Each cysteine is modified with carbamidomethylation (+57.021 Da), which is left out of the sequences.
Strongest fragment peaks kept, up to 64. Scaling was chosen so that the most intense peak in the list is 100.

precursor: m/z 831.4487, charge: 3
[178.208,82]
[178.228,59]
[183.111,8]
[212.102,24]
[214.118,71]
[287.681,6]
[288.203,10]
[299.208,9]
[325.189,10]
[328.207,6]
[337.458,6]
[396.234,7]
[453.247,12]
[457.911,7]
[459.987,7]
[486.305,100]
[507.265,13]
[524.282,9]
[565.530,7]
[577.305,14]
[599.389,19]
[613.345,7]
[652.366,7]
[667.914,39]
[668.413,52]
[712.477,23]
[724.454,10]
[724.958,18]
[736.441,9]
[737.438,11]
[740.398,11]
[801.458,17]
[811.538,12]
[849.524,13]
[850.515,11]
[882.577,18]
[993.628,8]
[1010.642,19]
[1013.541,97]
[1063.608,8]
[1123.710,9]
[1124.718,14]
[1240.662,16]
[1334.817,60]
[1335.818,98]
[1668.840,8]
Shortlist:
- VPLK[+114.0429]CLAQEVNIPDWIVDLR, 0.90
Molecular formula: C112H182N30O32S | Monoisotopic mass: 2491.3257 Da | Error: -0.6 ppm | Matched intensity: 17% | Cleavages seen: 5 of 19 | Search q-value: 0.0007 | Organism: Homo sapiens | Observed mass: 2491.324 Da
Identified fragments:
[178.208,82] (?)
[178.228,59] (?)
[183.111,8] (?)
[212.102,24] (?)
[214.118,71] (?)
[287.681,6] (?)
[288.203,10] (y2)
[299.208,9] (?)
[325.189,10] (?)
[328.207,6] (?)
[337.458,6] (?)
[396.234,7] (?)
[453.247,12] (?)
[457.911,7] (?)
[459.987,7] (?)
[486.305,100] (?)
[507.265,13] (y8++)
[524.282,9] (?)
[565.530,7] (?)
[577.305,14] (b9++)
[599.389,19] (?)
[613.345,7] (?)
[652.366,7] (?)
[667.914,39] (?)
[668.413,52] (?)
[712.477,23] (?)
[724.454,10] (?)
[724.958,18] (?)
[736.441,9] (?)
[737.438,11] (?)
[740.398,11] (b12++)
[801.458,17] (y6)
[811.538,12] (?)
[849.524,13] (?)
[850.515,11] (?)
[882.577,18] (?)
[993.628,8] (?)
[1010.642,19] (?)
[1013.541,97] (y8)
[1063.608,8] (?)
[1123.710,9] (?)
[1124.718,14] (?)
[1240.662,16] (y10)
[1334.817,60] (?)
[1335.818,98] (?)
[1668.840,8] (?)

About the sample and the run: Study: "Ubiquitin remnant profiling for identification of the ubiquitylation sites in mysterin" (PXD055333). The biological material was derived from Homo sapiens. Conditions of this sample: strain: HEK293T; material: cells; genotype: mysterin RING finger and RZ finger mutant (H4014N/H4509A) overexpression; extract: K-ε-GG ubiquitin remnant peptide enrichment. Proteins were cut into peptides with trypsin. Run on Orbitrap Fusion Lumos, fragmented with HCD.